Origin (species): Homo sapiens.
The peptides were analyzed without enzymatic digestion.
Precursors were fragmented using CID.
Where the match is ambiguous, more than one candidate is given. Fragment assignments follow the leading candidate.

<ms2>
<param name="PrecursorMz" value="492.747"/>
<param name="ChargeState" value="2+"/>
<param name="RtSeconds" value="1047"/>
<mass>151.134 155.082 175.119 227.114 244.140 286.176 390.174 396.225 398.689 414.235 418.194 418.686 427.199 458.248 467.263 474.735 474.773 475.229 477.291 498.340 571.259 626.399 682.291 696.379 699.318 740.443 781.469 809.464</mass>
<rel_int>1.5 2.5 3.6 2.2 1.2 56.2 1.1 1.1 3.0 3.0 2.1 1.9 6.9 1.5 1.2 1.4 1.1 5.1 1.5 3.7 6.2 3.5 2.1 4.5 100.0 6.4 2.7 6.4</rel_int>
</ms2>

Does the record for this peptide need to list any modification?
Modifications to report: none.

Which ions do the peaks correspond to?
155.082: internal PG, 286.176: y3, 390.174: b7-NH3^2+, 396.225: y4-H2O, 398.689: b7^2+, 414.235: y4, 418.194: b8-H2O^2+, 418.686: b8-NH3^2+, 427.199: b8^2+, 571.259: b5, 682.291: b6-NH3, 699.318: b6

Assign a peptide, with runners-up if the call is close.
GRNNEQPGL (confidence 0.99)
Probably co-isolated: SRNGAPLLR (2+, m/z 492.29): 175.119: y1, 244.140: b2, 498.340: y4, 626.399: y6, 696.379: b7, 740.443: y7, 809.464: b8